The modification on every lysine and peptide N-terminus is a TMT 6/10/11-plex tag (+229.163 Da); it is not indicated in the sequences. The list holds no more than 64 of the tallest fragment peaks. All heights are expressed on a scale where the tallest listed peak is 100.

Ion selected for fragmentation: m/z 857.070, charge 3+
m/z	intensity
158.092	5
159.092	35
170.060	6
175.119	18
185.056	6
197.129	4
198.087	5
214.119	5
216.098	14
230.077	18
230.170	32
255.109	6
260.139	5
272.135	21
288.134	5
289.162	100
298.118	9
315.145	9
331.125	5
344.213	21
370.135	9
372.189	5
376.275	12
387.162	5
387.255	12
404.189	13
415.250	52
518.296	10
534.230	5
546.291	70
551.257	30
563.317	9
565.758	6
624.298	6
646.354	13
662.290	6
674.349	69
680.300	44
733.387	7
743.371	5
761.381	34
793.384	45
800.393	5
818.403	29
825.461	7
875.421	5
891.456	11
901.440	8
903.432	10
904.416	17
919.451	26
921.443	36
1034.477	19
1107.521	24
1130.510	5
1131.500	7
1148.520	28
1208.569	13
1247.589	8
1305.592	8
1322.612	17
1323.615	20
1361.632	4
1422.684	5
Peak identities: y1 at 175.119, y2 at 289.162, y3 at 404.189, y4 at 551.257, y5 at 680.300, y6 at 793.384, y7 at 921.443, y8 at 1107.521, y9 at 1208.569, y10 at 1322.612, b1 at 344.213, b2 at 415.250, b3 at 546.291, b4 at 674.349, b5 at 761.381, b6 at 818.403, b7 at 919.451, b8 at 1034.477, b9 at 1148.520, b10 at 1247.589, b11 at 1361.632, y1-NH3 at 158.092, y2-NH3 at 272.135, y3-NH3 at 387.162, y4-NH3 at 534.230, y5-H2O at 662.290, y7-H2O at 903.432, y7-NH3 at 904.416, y10-NH3 at 1305.592, b5-H2O at 743.371, b6-H2O at 800.393, b7-H2O at 901.440, b9-H2O at 1130.510, b9-NH3 at 1131.500, a2 at 387.255, a3 at 518.296, a4 at 646.354, a5 at 733.387, a7 at 891.456, internal QS-H2O at 198.087, internal NV at 214.119, internal QS at 216.098, internal DN at 230.077, internal TW-CO at 260.139, internal TW at 288.134, internal WQ at 315.145, internal TDN at 331.125, imm(W) at 159.092, cleaved tag at 230.170, y10 isotope at 1323.615
Call: NAMQSGTDNVNTWQIEFDNR
Match confidence: very high
Mods: only the fixed ones
Matched intensity: 92%
Bond coverage: 19 of 19
From protein: NADH dehydrogenase [ubiquinone] iron-sulfur protein 4, mitochondrial (ND-18, Q9VWI0)
Residues: 92-111
Species: Drosophila melanogaster
Precursor neutral mass: 2568.188 Da
Residues the ladder does not order: none

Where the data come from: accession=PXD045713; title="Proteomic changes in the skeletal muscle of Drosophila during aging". The analysed material came from Drosophila melanogaster. The sample: run type: fraction series; strain: w1118; material: thorax (skeletal muscle), male; mixed conditions: age 1 week and 8 weeks; fraction: 12. Proteins were digested with trypsin. Spectra from Orbitrap Fusion, fragmentation method HCD.